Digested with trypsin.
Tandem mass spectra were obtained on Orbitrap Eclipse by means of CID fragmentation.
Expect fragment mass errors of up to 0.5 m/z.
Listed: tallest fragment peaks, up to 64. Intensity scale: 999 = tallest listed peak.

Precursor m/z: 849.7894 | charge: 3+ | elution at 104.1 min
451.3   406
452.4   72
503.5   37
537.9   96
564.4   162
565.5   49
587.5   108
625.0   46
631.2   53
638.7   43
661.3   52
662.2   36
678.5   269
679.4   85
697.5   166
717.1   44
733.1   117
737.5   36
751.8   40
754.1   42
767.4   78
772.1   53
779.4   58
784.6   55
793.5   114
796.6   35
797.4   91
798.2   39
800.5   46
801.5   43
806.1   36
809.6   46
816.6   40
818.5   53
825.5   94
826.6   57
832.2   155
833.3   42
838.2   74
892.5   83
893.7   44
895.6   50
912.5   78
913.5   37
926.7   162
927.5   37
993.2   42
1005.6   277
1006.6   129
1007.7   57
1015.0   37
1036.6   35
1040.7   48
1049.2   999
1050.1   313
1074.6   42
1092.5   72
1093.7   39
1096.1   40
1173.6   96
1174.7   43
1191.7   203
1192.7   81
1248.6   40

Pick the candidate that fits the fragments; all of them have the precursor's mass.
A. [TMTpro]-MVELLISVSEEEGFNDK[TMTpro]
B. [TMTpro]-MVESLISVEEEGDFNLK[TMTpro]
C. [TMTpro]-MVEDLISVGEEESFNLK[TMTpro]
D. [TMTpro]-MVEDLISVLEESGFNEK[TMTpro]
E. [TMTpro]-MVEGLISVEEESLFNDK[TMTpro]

C, peptide [TMTpro]-MVEDLISVGEEESFNLK[TMTpro]. Count the b and y ions that match: 3 for A, 6 for B, 12 for C, 9 for D and 4 for E.

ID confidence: very strong
Peak labels:
451.3,y1
452.4,y1+i
564.4,y2
565.5,y2+i
587.5,b8-H2O²⁺
678.5,y3
679.4,y3+i
772.1,y11²⁺
779.4,b4
818.5,b12²⁺
825.5,y4
826.6,y4+i
892.5,b5
893.7,b5+i
912.5,y5
913.5,y5+i
926.7,b14-H2O²⁺
1005.6,b6
1006.6,b6+i
1049.2,b16²⁺
1074.6,b7-H2O
1092.5,b7
1093.7,b7+i
1173.6,b8-H2O
1174.7,b8-H2O+i
1191.7,b8
1192.7,b8+i
1248.6,b9